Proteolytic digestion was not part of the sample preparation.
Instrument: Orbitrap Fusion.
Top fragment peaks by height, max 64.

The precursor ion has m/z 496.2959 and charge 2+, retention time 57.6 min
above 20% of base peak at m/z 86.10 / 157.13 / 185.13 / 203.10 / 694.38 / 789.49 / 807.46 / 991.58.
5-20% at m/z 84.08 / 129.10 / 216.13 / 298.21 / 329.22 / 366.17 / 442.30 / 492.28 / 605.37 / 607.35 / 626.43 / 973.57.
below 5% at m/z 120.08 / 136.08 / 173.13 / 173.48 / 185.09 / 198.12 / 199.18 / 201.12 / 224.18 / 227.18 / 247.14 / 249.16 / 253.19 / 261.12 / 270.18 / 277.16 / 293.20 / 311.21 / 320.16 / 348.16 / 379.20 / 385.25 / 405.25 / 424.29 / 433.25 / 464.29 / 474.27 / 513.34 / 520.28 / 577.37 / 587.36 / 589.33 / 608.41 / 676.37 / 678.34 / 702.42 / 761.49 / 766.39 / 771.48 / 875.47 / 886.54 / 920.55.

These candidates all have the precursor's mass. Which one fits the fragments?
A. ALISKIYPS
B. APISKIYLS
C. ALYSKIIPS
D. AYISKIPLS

A. b and y ions matched in the spectrum: 13 for A, 3 for B, 6 for C and 2 for D.

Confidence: 99%
Peak annotations: 84.08 K-NH3 immonium, 86.10 L/I immonium, 136.08 Y immonium, 157.13 a2, 173.13 int IS-CO, 185.09 y2-H2O, 185.13 b2, 198.12 int SK-H2O, 199.18 int LI-CO, 201.12 int IS, 203.10 y2, 216.13 int SK, 227.18 int LI, 249.16 int IY-CO, 261.12 int YP, 277.16 int IY, 298.21 b3, 311.21 int ISK-H2O, 329.22 int ISK, 348.16 y3-H2O, 366.17 y3, 385.25 b4, 405.25 int KIY, 442.30 int LISK, 492.28 int SKIY, 513.34 b5, 589.33 y5-H2O, 607.35 y5, 608.41 b6-H2O, 626.43 b6, 676.37 y6-H2O, 694.38 y6, 761.49 a7, 771.48 b7-H2O, 789.49 b7, 807.46 y7, 886.54 b8, 920.55 y8, 991.58 precursor